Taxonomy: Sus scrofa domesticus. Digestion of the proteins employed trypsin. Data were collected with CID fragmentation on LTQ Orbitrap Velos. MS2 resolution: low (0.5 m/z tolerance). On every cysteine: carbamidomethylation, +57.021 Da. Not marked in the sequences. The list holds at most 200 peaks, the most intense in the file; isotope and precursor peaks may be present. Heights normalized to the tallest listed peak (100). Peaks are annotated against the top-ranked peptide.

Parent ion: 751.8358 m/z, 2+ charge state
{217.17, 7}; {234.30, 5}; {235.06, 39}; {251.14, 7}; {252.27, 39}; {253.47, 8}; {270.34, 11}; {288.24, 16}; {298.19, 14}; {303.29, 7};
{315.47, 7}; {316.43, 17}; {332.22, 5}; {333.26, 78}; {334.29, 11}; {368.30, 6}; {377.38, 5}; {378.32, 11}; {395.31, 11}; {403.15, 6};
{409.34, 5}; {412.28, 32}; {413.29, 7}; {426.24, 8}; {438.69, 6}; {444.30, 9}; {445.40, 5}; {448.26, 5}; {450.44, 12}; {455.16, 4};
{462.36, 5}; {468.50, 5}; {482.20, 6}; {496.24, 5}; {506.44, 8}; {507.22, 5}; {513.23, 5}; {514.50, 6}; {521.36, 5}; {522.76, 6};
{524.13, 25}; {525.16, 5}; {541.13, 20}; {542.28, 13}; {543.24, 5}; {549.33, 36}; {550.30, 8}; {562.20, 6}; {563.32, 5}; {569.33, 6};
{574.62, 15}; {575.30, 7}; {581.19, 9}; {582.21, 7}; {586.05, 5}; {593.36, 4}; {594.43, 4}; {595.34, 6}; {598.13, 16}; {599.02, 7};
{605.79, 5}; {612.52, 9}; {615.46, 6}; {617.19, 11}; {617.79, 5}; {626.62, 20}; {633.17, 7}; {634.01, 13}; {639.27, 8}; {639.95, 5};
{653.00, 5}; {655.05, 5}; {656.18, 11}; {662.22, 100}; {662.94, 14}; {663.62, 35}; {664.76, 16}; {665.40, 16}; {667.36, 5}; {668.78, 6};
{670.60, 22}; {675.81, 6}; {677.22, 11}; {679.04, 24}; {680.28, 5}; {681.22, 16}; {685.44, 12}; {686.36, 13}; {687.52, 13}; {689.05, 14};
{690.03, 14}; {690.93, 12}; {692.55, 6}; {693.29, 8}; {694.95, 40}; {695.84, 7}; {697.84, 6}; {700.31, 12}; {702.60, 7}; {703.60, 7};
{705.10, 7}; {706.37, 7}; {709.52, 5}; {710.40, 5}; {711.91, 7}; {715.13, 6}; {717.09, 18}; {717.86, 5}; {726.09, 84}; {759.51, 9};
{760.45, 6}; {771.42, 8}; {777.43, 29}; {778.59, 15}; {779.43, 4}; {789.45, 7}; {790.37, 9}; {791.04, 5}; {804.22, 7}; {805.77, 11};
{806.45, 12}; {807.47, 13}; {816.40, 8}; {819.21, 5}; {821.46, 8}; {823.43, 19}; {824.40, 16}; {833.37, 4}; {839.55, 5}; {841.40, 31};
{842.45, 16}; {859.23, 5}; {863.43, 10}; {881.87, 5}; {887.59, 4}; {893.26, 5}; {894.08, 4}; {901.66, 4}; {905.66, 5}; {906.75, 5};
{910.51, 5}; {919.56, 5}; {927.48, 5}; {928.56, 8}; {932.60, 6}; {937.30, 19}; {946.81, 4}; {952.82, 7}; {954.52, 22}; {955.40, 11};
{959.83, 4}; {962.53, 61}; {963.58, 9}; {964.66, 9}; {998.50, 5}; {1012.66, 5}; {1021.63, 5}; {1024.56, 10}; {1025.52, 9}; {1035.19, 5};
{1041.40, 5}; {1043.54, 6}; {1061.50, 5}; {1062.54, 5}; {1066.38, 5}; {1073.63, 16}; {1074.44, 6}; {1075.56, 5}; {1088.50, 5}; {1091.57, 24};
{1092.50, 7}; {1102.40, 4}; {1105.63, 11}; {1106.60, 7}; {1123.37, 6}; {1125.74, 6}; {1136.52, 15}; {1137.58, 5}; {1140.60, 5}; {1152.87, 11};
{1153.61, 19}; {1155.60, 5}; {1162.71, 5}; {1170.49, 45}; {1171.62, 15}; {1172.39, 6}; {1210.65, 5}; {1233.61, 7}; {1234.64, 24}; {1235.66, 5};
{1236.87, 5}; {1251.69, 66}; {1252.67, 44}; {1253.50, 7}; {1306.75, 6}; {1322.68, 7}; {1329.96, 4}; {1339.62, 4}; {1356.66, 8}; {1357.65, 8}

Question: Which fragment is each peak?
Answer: 333.26 -> y2, 462.36 -> y3, 549.33 -> y4, 662.22 -> y5, 777.43 -> y6, 962.53 -> y8, 1091.57 -> y9, 1251.69 -> y10, 626.62 -> y10^2+, 694.95 -> y11^2+, 252.27 -> b2, 412.28 -> b3, 541.13 -> b4, 598.13 -> b5, 841.40 -> b7, 954.52 -> b8, 1041.40 -> b9, 1170.49 -> b10, 1356.66 -> b11, 1233.61 -> y10-H2O, 235.06 -> b2-NH3, 395.31 -> b3-NH3, 524.13 -> b4-NH3, 581.19 -> b5-NH3, 823.43 -> b7-H2O, 1024.56 -> b9-NH3, 1339.62 -> b11-NH3, 513.23 -> a4, 444.30 -> y3-H2O or y7-H2O^2+, 413.29 -> b3 isotope, 525.16 -> b4-NH3 isotope, 550.30 -> y4 isotope, 599.02 -> b5 isotope, 778.59 -> y6 isotope, 842.45 -> b7 isotope, 955.40 -> b8 isotope, 963.58 -> y8 isotope, 1092.50 -> y9 isotope, 1171.62 -> b10 isotope, 1252.67 -> y10 isotope, 1357.65 -> b11 isotope

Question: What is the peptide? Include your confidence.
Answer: NHCEGKDLSEWK (confidence 99%)

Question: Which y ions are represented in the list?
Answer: y2, y3, y4, y5, y6, y8, y9, y10 and y11.

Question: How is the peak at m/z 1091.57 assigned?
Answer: The peak at m/z 1091.57 is y9: the last 9 residues (EGKDLSEWK), charge 1+.

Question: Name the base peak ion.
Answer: The peak at m/z 662.22 comes from y5, that is, the last 5 residues (LSEWK), charge 1+.